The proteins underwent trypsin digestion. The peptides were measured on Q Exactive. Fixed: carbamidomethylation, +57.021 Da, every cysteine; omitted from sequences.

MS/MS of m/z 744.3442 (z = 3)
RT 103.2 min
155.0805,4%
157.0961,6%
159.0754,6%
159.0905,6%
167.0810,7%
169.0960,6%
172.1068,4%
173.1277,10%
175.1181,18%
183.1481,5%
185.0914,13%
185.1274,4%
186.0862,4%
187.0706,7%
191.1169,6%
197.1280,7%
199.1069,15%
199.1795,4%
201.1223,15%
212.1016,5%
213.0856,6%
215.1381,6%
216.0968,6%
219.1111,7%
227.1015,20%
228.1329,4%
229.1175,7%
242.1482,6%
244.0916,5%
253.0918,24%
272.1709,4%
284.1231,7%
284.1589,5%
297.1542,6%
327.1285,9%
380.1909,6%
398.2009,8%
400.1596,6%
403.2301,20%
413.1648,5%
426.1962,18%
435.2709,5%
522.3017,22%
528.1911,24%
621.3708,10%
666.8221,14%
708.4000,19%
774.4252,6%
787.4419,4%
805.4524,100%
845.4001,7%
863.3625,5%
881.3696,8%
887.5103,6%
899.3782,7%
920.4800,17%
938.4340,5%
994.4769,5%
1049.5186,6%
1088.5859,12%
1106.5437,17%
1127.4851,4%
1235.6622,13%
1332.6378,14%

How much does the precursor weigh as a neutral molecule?
2230.011 Da = 3 × (m/z − 1.00728).

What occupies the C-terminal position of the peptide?
Arginine, written R.

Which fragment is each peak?
int GP (155.0805) | int GV (157.0961) | int EG-CO (159.0754) | int SP-H2O (167.0810) | int SL-CO (173.1277) | y1 (175.1181) | int SP (185.0914) | int GQ (186.0862) | int EG (187.0706) | int PE-CO (199.1069) | int SL (201.1223) | int GPG (212.1016) | int DP (213.0856) | int QS (216.0968) | int PE (227.1015) | int PEG (284.1231) | int PSV (284.1589) | b4 (327.1285) | a5 (398.2009) | y7^2 (403.2301) | int PEGE (413.1648) | b5 (426.1962) | y3 (435.2709) | y4 (522.3017) | int PEGED (528.1911) | y5 (621.3708) | y12^2 (666.8221) | y6 (708.4000) | y7-H2O (787.4419) | y7 (805.4524) | b11-H2O (881.3696) | b11 (899.3782) | y8 (920.4800) | y9 (1049.5186) | y10 (1106.5437) | y12 (1332.6378)

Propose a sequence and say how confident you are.
- DGPGVGGGQSSPEGEDPSVSLFR, confident, 99%

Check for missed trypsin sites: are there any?
Count: 0.